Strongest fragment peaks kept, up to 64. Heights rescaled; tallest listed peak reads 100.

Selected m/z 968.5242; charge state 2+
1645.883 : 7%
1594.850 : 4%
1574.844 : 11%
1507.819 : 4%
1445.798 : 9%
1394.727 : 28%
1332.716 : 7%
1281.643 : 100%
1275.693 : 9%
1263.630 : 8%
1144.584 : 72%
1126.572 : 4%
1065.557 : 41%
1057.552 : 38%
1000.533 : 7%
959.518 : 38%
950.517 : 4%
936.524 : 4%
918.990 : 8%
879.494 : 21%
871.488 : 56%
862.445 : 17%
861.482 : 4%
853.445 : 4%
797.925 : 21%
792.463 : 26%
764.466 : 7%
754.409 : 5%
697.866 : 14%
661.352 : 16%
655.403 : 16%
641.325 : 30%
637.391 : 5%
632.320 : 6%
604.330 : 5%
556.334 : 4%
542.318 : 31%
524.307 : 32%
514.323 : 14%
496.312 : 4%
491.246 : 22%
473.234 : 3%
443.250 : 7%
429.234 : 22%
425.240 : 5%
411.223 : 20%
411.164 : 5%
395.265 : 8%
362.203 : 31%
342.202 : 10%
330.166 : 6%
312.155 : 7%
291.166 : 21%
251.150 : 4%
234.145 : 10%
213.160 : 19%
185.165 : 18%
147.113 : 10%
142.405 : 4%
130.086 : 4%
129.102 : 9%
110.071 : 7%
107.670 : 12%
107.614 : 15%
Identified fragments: 147.113 y1 +K, 234.145 y2 +S, 291.166 y3 +G, 362.203 y4 +A, 491.246 y5 +E, 604.330 y6 +L, 661.352 y7 +G, 871.488 y9 +PL, 1000.533 y10 +E, 1057.552 y11 +G, 1144.584 y12 +S, 1281.643 y13 +H, 641.325 y13^2, 1394.727 y14 +I, 697.866 y14^2, 1507.819 y15 +L, 754.409 y15^2, 1594.850 y16 +S, 797.925 y16^2, 862.445 y17^2 +E, 918.990 y18^2 +I, 213.160 b2 +VI, 342.202 b3 +E, 429.234 b4 +S, 542.318 b5 +L, 655.403 b6 +I, 792.463 b7 +H, 879.494 b8 +S, 1065.557 b10 +GE, 1275.693 b12 +PL, 1332.716 b13 +G, 1445.798 b14 +L, 1574.844 b15 +E, 1645.883 b16 +A, 129.102 y1-H2O, 130.086 y1-NH3, 473.234 y5-H2O, 1126.572 y12-H2O, 1263.630 y13-H2O, 632.320 y13-H2O^2, 853.445 y17-H2O^2, 411.223 b4-H2O, 524.307 b5-H2O, 637.391 b6-H2O, 861.482 b8-H2O, 185.165 a2, 514.323 a5, 764.466 a7, 959.518 precursor-H2O^2, 251.150 internal IH, 312.155 internal IES-H2O, 330.166 internal IES, 411.164 internal HSGE, 443.250 internal IESL, 110.071 imm(H)
Interpretation: VIESLIHSGEPLGLEAGSK - confident
Modifications: none; Precursor mass error: +1.3 ppm; Explained intensity: 94%; Bonds covered: 17 of 18; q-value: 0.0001

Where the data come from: Enzyme used for proteolysis: trypsin. Recorded with HCD fragmentation (instrument: Orbitrap Exploris 480).